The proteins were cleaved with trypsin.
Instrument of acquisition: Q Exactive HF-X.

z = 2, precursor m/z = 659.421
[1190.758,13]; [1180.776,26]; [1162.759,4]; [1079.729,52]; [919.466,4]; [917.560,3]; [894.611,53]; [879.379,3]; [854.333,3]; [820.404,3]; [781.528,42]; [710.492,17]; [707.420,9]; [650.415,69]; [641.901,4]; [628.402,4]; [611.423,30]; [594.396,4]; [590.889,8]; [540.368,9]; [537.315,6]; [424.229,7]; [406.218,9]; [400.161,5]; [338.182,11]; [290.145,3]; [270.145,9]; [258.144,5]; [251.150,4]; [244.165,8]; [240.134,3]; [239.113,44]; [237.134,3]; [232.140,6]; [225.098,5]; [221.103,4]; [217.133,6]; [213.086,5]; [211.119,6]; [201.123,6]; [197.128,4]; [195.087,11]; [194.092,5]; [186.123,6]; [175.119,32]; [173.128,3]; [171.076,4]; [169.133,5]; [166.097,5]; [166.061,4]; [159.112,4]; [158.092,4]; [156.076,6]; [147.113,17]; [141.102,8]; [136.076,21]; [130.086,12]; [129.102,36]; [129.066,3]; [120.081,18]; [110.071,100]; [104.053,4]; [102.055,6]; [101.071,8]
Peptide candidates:
1. HTK(+57.02)LAVPIILR | 0.90
Modified residues: carbamidomethylation on K3; Monoisotopic mass: 1316.8292 Da; Order not shown by the fragments: P7-I8
Peak annotations: imm. H (110.07), y1-NH3 (158.09), internal-VP-CO (169.13), y1 (175.12), internal-VP (197.13), a2 (211.12), b2-H2O (221.10), b2 (239.11), b3-H2O (406.22), b3 (424.23), b4 (537.32), y9++ (540.37), y10++ (590.89), y5-NH3 (594.40), y5 (611.42), p-H2O++ (650.42), b6 (707.42), y6 (710.49), y7 (781.53), y8 (894.61), b8 (917.56), y9 (1079.73), y10-H2O (1162.76), y10 (1180.78)